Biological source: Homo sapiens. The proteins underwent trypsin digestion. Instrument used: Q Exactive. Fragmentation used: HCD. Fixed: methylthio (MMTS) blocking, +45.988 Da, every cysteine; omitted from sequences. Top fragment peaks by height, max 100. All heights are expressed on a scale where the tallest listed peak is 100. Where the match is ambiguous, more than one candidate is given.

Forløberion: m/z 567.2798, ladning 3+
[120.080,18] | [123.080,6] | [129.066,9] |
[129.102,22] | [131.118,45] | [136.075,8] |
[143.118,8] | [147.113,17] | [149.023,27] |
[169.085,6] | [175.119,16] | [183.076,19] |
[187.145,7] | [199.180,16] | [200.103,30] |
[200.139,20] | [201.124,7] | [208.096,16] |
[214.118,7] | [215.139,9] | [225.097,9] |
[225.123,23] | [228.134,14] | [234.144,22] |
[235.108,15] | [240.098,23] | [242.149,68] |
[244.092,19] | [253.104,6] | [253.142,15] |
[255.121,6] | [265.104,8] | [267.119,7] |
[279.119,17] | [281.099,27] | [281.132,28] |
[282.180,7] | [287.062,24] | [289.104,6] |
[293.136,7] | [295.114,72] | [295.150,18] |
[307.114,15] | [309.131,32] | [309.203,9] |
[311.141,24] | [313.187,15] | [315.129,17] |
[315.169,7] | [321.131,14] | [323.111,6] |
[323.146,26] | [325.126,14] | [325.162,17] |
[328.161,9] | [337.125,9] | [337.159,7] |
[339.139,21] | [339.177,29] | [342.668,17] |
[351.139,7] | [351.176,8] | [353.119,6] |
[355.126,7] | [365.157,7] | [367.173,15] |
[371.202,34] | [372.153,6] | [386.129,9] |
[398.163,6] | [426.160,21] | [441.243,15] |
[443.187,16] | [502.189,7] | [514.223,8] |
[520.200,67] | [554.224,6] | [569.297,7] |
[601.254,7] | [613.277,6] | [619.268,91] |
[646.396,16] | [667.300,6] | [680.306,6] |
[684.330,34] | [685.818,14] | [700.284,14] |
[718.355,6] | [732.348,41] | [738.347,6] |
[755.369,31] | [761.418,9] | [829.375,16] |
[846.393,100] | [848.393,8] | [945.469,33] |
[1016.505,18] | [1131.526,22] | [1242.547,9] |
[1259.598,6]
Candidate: LQAQQDAVNIVCHSK
Probability correct: 0.99
Next best: none
Modified residues: only the fixed ones; Elemental formula: C70H118N22O23S2; Backbone bonds with an ion: 13 of 14; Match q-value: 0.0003; Source protein: 26S proteasome non-ATPase regulatory subunit 4 (PSMD4, P55036); Residues: 26-40; Taxon: Homo sapiens; Neutral mass: 1698.818 Da; Residues whose order the peaks leave open: L1-Q2
Ion assignments: y1-H2O (129.102) | y1 (147.113) | b2-NH3 (225.123) | y2 (234.144) | b2 (242.149) | b3 (313.187) | internal-QDA (315.129) | internal-QAQ (328.161) | y3 (371.202) | internal-QQD (372.153) | internal-VCH (386.129) | b4 (441.243) | internal-AQQD (443.187) | y4-H2O (502.189) | y4 (520.200) | b5 (569.297) | y5-H2O (601.254) | y5 (619.268) | b6-NH3 (667.300) | b6 (684.330) | y12-NH3^2+ (685.818) | y6 (732.348) | b7-NH3 (738.347) | b7 (755.369) | y7-NH3 (829.375) | y7 (846.393) | y8 (945.469) | y9 (1016.505) | y10 (1131.526) | y11-NH3 (1242.547) | y11 (1259.598)